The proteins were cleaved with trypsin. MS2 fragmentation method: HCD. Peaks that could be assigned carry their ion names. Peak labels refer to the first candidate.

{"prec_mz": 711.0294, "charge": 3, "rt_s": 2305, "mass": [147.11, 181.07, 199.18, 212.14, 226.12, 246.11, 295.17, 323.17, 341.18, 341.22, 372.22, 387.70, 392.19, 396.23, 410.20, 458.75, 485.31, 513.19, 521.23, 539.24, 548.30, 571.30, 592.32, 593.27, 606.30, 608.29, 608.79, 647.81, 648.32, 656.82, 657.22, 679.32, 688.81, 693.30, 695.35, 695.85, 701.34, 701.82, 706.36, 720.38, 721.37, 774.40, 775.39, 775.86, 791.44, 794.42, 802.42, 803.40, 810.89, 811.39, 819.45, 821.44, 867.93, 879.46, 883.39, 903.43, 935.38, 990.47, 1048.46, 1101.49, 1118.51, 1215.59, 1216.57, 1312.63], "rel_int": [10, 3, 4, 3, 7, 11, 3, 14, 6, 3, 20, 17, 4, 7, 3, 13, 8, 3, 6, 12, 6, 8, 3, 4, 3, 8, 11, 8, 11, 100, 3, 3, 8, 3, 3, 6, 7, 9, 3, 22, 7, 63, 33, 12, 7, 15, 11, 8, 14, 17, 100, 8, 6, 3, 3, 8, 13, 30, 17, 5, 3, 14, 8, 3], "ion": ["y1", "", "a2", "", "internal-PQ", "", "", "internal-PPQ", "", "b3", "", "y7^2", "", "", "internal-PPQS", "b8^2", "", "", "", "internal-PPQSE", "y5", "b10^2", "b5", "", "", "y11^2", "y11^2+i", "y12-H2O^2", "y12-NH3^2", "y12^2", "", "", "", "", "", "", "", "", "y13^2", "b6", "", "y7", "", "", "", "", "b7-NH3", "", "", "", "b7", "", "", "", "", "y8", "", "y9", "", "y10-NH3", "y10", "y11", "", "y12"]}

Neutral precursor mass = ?
2130.066 Da, found by subtracting 1.00728 from the m/z and multiplying the difference by 3.

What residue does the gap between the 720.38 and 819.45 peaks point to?
Here the gap is 99.07, a match for valine (V) with its residue mass of 99.07.

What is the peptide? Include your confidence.
LLNNHQVPPQSEPESNSLK
Match confidence: 0.99
Next best: none

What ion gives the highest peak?
m/z 656.82 corresponds to y12^2, i.e. the last 12 residues (PPQSEPESNSLK), charge 2+.